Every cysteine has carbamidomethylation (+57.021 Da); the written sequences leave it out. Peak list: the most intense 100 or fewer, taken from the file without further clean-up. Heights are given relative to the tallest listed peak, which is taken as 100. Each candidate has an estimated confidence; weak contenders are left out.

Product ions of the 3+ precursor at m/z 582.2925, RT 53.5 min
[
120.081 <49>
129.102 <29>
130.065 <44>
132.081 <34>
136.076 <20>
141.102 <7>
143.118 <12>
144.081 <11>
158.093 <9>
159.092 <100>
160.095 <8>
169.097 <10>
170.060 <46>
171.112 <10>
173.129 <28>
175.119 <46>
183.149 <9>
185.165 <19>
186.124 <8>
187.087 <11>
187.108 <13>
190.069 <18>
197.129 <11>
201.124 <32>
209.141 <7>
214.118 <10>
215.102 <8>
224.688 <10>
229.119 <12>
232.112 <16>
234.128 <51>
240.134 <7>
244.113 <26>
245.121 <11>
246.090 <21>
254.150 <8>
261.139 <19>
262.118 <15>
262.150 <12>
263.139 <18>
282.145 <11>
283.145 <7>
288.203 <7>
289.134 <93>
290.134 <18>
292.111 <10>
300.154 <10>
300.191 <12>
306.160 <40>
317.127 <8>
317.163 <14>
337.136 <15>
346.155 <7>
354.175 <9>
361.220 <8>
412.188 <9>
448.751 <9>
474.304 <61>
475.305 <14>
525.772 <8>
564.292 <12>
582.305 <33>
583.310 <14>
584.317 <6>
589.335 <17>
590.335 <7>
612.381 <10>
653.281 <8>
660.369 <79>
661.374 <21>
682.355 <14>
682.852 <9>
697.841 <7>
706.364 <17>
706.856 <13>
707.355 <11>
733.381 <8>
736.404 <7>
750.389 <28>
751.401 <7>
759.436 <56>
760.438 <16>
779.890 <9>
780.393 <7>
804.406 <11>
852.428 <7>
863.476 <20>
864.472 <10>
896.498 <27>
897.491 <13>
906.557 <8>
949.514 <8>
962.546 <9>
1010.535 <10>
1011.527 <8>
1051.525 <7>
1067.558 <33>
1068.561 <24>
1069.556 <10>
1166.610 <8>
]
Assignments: 120.081 imm(F) | 158.093 y1-NH3 | 159.092 imm(W) | 160.095 imm(W) M+1 | 175.119 y1 | 245.121 y2-NH3 | 246.090 internal-GGM | 262.118 internal-FGG | 262.150 y2 | 300.154 internal-ADL | 300.191 internal-LVS | 306.160 a2 | 361.220 y3 | 448.751 y8++ | 474.304 y4 | 475.305 y4 M+1 | 525.772 y10-NH3++ | 589.335 y5 | 590.335 y5 M+1 | 660.369 y6 | 661.374 y6 M+1 | 697.841 y14-NH3++ | 706.364 y14++ | 759.436 y7 | 760.438 y7 M+1 | 779.890 y15++ | 780.393 y15++ M+1 | 896.498 y8 | 1010.535 y9 | 1067.558 y10 | 1068.561 y10 M+1 | 1069.556 y10 M+2
Plausible peptides:
- WFGGMVGNHVADLVSR 0.99
Mods: none
Molecular formula: C78H117N23O21S
Calculated mass: 1743.8515 Da
Matched intensity: 42%
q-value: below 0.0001
From protein: TIGR03842 family LLM class F420-dependent oxidoreductase (OGH68_30790, A0ABY6IHN0)
Position in protein: 222-237
Organism: Streptomyces peucetius
Precursor neutral mass: 1743.856 Da
Stretches of unproven order: G3-V6

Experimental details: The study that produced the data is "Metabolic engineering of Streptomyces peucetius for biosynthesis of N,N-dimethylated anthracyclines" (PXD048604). Material from Streptomyces peucetius subsp. caesius was analysed. Protein cleavage by trypsin. Instrument: Q Exactive HF (fragmentation by HCD).